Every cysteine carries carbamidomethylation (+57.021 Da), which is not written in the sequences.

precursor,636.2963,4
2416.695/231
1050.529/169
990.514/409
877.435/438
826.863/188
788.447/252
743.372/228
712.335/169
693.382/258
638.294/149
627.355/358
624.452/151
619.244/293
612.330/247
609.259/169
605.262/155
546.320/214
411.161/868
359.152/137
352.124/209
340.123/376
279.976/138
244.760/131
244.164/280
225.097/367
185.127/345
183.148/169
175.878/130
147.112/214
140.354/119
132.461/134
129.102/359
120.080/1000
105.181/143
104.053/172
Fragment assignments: 104.05 -> imm. M; 120.08 -> imm. F; 129.10 -> y1-H2O; 147.11 -> y1; 244.16 -> y2; 546.32 -> y5; 609.26 -> b11-NH3 2+; 612.33 -> b6; 693.38 -> y6; 743.37 -> b7; 826.86 -> y14 2+; 1050.53 -> y9
Top candidate: TKDPLGMFDDNEEEDLFSSKPK, fairly confident, 90%
PTMs: none; Monoisotopic mass: 2541.1581 Da; Matched intensity: 37%; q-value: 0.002; Observed mass: 2541.156 Da; Stretches of unproven order: T1-G6, D9-E13, E14-L16, S18-K20

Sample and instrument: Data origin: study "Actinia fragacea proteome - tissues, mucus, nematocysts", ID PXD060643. Species of origin: Actinia fragacea. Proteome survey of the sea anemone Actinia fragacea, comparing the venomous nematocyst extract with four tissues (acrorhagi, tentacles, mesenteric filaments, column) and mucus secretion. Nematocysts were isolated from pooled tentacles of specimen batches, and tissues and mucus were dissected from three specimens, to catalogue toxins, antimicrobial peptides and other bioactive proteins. Sample details: extract: SDT buffer protein extract, trypsin digest. Enzyme used for proteolysis: trypsin. Data acquired on Q Exactive HF.